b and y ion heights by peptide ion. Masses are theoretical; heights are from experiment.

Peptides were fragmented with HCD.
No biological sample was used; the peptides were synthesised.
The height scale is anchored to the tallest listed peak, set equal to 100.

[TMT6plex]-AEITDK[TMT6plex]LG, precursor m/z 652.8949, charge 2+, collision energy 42
  m=301.207 h=42 b1
  m=430.250 h=100 b2
  m=543.334 h=33 b3
  m=546.381 h=70 y3
  m=558.837 h=15 b6^2+
  m=615.379 h=4 b7^2+
  m=661.408 h=15 y4
  m=759.409 h=62 b5
  m=762.456 h=19 y5
  m=875.540 h=11 y6
  m=1004.583 h=7 y7

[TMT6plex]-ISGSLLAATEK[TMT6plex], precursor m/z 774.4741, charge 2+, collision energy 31
  m=343.254 h=100 b1
  m=376.276 h=79 y1
  m=430.286 h=40 b2
  m=487.308 h=11 b3
  m=505.318 h=29 y2
  m=574.340 h=30 b4
  m=606.366 h=54 y3
  m=677.403 h=66 y4
  m=687.424 h=59 b5
  m=748.440 h=82 y5
  m=800.508 h=89 b6
  m=861.524 h=42 y6
  m=871.545 h=56 b7
  m=942.582 h=36 b8
  m=974.608 h=16 y7
  m=1043.630 h=14 b9
  m=1061.640 h=13 y8
  m=1118.662 h=30 y9
  m=1172.672 h=22 b10
  m=1205.694 h=86 y10

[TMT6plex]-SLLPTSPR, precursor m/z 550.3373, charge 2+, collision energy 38
  m=175.119 h=16 y1
  m=272.172 h=17 y2
  m=317.202 h=26 b1
  m=359.204 h=8 y3
  m=430.286 h=52 b2
  m=543.370 h=100 b3
  m=557.304 h=34 y5
  m=670.388 h=15 y6
  m=741.471 h=15 b5
  m=783.472 h=12 y7
  m=828.503 h=19 b6